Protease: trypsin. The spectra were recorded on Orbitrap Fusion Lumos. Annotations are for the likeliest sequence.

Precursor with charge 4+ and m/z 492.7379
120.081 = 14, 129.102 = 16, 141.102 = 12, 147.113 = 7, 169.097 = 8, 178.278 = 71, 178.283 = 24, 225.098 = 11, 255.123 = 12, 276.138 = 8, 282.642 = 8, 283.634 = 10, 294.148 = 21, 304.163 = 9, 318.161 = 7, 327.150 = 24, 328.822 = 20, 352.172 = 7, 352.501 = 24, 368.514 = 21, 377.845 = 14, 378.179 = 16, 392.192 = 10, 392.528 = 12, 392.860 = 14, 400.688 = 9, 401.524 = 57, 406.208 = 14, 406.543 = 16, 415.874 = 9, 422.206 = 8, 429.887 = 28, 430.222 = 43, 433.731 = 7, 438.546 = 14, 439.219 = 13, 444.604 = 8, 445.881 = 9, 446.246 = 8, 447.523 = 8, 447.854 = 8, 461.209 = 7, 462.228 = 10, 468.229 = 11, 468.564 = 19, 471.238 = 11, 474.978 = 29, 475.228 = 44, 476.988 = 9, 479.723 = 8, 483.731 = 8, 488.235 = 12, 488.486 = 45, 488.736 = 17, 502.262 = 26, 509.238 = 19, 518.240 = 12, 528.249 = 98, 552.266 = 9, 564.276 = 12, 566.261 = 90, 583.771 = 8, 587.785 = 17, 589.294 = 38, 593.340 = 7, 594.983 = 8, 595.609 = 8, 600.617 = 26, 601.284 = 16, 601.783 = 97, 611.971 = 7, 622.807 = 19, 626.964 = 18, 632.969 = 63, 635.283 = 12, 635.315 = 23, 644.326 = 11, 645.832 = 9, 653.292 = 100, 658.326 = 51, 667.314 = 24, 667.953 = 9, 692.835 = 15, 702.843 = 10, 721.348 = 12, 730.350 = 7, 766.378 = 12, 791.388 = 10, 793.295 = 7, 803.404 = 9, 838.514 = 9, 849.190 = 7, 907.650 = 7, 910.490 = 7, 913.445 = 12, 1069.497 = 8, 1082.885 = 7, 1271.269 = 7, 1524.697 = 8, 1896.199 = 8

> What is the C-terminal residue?
Lysine, K.

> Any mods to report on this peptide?
Yes. The peptide carries the following: oxidation on M17.

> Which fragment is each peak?
147.113 = y1 +K | 294.148 = y2 +M(ox) | 422.206 = y3 +Q | 509.238 = y4 +S | 255.123 = y4²⁺ | 566.261 = y5 +G | 283.634 = y5²⁺ | 653.292 = y6 +S | 327.150 = y6²⁺ | 766.378 = y7 +I | 913.445 = y8 +F | 667.314 = y12²⁺ | 600.617 = y16³⁺ | 632.969 = y17³⁺ +P | 474.978 = y17⁴⁺ | 169.097 = b2 +AP | 635.315 = b6 | 318.161 = b6²⁺ | 803.404 = b8 +PA | 528.249 = b10²⁺ +HD | 352.501 = b10³⁺ | 601.783 = b11²⁺ +F | 401.524 = b11³⁺ | 658.326 = b12²⁺ +I | 439.219 = b12³⁺ | 468.229 = b13³⁺ +S | 730.350 = b14²⁺ +G | 129.102 = y1-H2O | 276.138 = y2-H2O | 502.262 = y5-CH4SO | 589.294 = y6-CH4SO | 635.283 = y6-H2O | 692.835 = b13-H2O²⁺ | 721.348 = b14-H2O²⁺ | 141.102 = a2 | 488.486 = parent-NH3⁴⁺ | 225.098 = internal SH | 564.276 = internal PSHLE | 120.081 = imm. F | 475.228 = y17⁴⁺ M+1 | 488.736 = parent-NH3⁴⁺ M+1

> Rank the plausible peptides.
  APSHLEPAHDFISGSQM(ox)K - almost certain